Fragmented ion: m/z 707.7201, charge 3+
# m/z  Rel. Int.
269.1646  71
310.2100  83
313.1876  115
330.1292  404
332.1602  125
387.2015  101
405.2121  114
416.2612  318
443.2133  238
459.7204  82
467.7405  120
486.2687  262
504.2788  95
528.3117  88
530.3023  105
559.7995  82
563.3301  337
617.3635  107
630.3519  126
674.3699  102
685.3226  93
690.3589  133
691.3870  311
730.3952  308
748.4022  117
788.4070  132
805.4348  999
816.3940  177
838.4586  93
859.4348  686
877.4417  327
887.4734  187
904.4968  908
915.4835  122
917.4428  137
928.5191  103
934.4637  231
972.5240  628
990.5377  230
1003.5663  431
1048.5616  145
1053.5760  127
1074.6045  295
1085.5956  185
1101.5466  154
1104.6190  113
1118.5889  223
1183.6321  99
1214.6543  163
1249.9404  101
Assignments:
  313.1876 b3
  405.2121 int YGLA
  416.2612 y4
  563.3301 y5
  674.3699 y6-NH3
  691.3870 y6
  788.4070 y7-NH3
  805.4348 y7
  859.4348 b8-H2O
  877.4417 b8
  887.4734 y8-NH3
  904.4968 y8
  917.4428 b9-NH3
  934.4637 b9
  1003.5663 y9
  1074.6045 y10
  1101.5466 b11-NH3
  1118.5889 b11
Likeliest peptide: IAQSISNYGLAVVNQFGLAR (99%)
Intensity explained: 54% | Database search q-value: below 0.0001 | Protein: Alpha-L-glutamate ligases, RimK family (MXAN_3061, Q1D7V4) | Location: 65-84

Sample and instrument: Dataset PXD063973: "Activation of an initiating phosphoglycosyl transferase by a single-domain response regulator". Sampled organism(s): Myxococcus xanthus DK 1622. Experimental condition: strain: DK1622 background; material: cells. The protease used was trypsin. Fragmentation was carried out by HCD, with Orbitrap Exploris 480 as the instrument.